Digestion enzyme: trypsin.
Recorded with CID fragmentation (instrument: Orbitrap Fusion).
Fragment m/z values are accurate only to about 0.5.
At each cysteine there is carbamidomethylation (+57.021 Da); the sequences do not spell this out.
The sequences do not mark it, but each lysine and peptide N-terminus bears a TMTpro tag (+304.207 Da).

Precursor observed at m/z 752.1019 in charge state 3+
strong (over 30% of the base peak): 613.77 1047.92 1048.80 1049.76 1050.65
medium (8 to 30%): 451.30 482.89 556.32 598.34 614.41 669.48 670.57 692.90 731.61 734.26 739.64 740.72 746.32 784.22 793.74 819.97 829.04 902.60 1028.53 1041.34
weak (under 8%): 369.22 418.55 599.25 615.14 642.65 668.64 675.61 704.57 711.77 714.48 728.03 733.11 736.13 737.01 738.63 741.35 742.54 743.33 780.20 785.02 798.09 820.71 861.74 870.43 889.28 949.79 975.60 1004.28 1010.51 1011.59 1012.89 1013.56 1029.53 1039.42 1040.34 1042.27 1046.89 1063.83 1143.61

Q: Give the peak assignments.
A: 451.30 is y1, 598.34 is y2, 669.48 is y3, 870.43 is y5, 1028.53 is y7, 1143.61 is y8, 482.89 is b3(2+), 556.32 is b4(2+), 613.77 is b5(2+), 692.90 is b7(2+), 793.74 is b9(2+), 829.04 is b10(2+), 902.60 is b11(2+), 819.97 is b10-18(2+), 746.32 is p-18(3+), 599.25 is y2+i, 1029.53 is y7+i

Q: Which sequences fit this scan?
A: KVQFDGTNSAFK
Assignment confidence: 99%

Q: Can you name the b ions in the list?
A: b3, b4, b5, b7, b9, b10 and b11.

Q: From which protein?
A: Cytoskeleton-associated protein 2 (CKAP2, Q8WWK9), residues 606 to 617.

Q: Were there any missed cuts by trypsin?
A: After K1; 1 in total.

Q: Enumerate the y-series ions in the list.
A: y1, y2, y3, y5, y7 and y8.